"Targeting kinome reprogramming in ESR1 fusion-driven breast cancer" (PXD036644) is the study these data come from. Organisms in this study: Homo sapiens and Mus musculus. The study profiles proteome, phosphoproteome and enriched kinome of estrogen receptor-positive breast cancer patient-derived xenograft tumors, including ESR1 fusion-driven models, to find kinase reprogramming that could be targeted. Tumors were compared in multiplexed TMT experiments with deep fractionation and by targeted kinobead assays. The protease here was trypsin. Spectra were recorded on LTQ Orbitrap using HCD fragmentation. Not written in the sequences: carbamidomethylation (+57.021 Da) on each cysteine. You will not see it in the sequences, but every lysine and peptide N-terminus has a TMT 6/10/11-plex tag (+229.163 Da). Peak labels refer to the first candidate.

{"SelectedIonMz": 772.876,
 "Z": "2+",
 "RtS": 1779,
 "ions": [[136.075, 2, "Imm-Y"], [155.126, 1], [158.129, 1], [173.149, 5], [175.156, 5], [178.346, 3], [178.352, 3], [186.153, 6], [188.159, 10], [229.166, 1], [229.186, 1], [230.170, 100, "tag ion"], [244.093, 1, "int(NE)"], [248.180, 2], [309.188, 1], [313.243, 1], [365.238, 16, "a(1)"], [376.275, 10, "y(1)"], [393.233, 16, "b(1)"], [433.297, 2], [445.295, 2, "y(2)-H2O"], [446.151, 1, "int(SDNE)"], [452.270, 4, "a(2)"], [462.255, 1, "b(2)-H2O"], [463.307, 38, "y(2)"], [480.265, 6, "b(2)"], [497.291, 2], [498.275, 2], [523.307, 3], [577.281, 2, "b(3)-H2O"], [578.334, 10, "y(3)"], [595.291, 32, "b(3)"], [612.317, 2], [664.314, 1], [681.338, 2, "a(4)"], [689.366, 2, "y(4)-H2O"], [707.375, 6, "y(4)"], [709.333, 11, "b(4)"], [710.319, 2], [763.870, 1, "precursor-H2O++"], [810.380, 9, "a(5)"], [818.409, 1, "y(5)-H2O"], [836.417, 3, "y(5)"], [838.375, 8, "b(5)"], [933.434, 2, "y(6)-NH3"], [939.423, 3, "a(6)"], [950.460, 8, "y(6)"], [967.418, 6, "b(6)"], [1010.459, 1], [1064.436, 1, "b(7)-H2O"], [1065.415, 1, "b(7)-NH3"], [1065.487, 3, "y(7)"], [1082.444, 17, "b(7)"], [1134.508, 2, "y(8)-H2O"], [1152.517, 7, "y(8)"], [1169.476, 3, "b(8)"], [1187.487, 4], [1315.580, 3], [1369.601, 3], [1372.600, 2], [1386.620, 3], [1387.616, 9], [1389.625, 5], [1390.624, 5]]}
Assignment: YSDNEEDSK
Confidence in the match: 99%
Modified residues: only the fixed ones | Chemical formula: C59[13C]8H103N13[15N]2O26 | Monoisotopic mass: 1543.7408 Da | Explained intensity: 80% | Protein: Lamina-associated polypeptide 2, isoforms beta/gamma (TMPO, P42167) | Location: 183-191 | Taxon: Homo sapiens